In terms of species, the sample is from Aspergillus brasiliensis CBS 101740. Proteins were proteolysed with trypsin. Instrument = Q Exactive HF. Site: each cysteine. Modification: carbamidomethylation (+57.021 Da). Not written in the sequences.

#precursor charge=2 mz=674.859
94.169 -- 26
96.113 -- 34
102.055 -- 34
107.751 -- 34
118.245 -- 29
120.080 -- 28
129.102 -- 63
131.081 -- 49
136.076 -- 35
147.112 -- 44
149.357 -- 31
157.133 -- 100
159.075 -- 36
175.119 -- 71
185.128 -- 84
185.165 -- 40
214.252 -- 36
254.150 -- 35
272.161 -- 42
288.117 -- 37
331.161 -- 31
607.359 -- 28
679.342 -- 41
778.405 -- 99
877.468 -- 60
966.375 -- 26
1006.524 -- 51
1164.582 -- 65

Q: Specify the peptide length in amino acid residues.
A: Its length is 12 residues.

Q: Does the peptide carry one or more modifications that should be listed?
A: No.

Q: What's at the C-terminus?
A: The residue is lysine (K).

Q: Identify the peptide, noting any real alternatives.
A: LASAEVVQQFEK [confident]

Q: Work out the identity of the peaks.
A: {"imm(E)": 102.055, "imm(F)": 120.080, "y1-H2O": 129.102, "int(AS-CO)": 131.081, "y1": 147.112, "a2": 157.133, "int(AS)": 159.075, "b2": 185.128, "b3-H2O": 254.150, "b3": 272.161, "int(SAE)": 288.117, "y5": 679.342, "y6": 778.405, "y7": 877.468, "y8": 1006.524, "y10": 1164.582}